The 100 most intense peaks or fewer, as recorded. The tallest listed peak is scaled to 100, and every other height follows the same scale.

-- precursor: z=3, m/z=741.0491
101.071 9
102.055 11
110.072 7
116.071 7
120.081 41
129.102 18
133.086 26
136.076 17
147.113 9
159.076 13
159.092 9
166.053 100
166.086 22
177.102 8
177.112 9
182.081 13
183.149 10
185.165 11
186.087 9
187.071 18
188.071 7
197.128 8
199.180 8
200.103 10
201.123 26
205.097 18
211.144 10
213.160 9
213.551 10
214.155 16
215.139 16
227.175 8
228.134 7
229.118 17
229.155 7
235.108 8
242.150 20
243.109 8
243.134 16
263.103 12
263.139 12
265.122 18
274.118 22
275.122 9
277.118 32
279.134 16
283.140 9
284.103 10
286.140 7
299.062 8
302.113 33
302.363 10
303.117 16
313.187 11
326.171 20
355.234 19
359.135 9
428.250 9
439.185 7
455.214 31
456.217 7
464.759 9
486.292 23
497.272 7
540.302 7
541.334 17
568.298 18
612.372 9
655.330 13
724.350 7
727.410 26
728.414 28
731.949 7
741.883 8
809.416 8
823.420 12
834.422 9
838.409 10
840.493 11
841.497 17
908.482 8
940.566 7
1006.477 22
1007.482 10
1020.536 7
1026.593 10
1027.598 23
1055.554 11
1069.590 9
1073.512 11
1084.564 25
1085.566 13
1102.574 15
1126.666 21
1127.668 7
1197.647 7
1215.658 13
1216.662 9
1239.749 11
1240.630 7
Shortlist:
#1 KDAIIATNTSSIPLDEISSVM[Oxidation] (0.90)
Elemental formula: C94H161N23O36S | Mass error: +2.7 ppm | Matched intensity: 23% | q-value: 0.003 | Neutral mass: 2220.125 Da | Order not shown by the fragments: K1-I4, T7-T9, P13-I17
Labelled peaks: 166.053 y1, 201.123 y2-CH4SO, 1084.564 b11-H2O, 1006.477 y9, 265.122 y2, 541.334 b5, 1102.574 b11, 1085.566 b11-H2O M+1, 1215.658 b12, 102.055 immonium E, 1007.482 y9 M+1, 428.250 b4, 464.759 b9++, 1216.662 b12 M+1, 612.372 b6, 1197.647 b12-H2O, 439.185 y4

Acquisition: This sample is of Legionella pneumophila origin. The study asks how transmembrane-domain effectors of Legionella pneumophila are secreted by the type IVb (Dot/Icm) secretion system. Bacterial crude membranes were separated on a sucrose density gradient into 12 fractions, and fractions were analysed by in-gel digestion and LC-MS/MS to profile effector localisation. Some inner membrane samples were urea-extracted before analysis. The digesting enzyme was trypsin. The peptide ions were fragmented by HCD; the mass spectrometer was Q Exactive.